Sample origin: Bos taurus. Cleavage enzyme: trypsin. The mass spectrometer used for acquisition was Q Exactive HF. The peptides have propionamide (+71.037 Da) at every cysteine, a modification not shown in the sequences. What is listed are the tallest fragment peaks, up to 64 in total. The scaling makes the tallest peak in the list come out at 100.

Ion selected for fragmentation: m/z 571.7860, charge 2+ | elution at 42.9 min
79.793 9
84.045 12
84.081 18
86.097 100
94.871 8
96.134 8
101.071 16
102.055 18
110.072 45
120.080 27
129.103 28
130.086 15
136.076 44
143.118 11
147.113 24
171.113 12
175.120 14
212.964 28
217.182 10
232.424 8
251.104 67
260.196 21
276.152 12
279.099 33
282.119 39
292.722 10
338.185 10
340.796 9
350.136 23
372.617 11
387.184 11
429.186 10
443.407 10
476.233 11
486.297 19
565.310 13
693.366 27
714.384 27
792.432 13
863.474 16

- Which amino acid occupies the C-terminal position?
  Lysine (K)

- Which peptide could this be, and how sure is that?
  1) SGHFPMPELK [0.99]

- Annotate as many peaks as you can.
  y1 +K (147.11) | y2 +L (260.20) | y4 +PE (486.30) | y6 +PM (714.38) | b3 +SGH (282.12) | b4 +F (429.19) | y1-H2O (129.10) | y1-NH3 (130.09) | imm. E-H2O (84.05) | imm. K-NH3 (84.08) | imm. L/I (86.10) | imm. E (102.06) | imm. H (110.07) | imm. F (120.08)
Looks chimeric with: DYAVQQYVR, charge 2, m/z 571.28; its peaks: y1 (175.12) | b2 (279.10) | b3 (350.14) | y4 (565.31) | y5 (693.37) | y6 (792.43) | y7 (863.47)